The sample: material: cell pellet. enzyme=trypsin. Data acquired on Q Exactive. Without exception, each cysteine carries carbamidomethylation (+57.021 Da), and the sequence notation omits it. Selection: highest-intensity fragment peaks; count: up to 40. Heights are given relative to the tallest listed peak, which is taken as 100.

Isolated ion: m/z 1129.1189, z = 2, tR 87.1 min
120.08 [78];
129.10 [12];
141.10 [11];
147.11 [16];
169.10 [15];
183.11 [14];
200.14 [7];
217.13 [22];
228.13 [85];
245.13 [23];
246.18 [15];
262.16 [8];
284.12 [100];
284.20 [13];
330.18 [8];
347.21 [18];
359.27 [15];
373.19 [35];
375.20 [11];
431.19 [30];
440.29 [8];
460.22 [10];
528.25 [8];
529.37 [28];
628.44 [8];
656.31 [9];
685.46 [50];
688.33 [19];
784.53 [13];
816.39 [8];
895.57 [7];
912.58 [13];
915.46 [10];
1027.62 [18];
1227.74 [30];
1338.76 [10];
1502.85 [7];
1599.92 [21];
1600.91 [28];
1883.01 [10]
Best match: AGVFPADPFQSLDQVGVGLLVK
Estimated confidence: 99%
Modified residues: none
Explained intensity: 90%
Neutral mass: 2256.223 Da
Order taken from the database: A1-V3, P5-D7, F9-Q10, S11-L12, G18-L19
Annotation: 284.12: internal PAD, 228.13: b_3, 120.08: imm F, 685.46: y_7, 373.19: internal PFQ, 431.19: internal FPAD, 1227.74: y_12, 529.37: y_5, 245.13: internal FP, 217.13: internal FP-CO, 1599.92: y_15, 688.33: internal PFQSLD, 1027.62: y_10, 347.21: a_4, 147.11: y_1, 169.10: internal PA, 246.18: y_2, 359.27: y_3, 784.53: y_8, 912.58: y_9, 284.20: internal GLL, 129.10: y_1-H2O, 141.10: internal PA-CO, 375.20: b_4, 1338.76: y_13-NH3, 1883.01: y_18, 460.22: internal PFQS, 656.31: internal PADPFQ, 628.44: y_6, 528.25: internal PADPF, 1502.85: y_14, 200.14: a_3, 895.57: y_9-NH3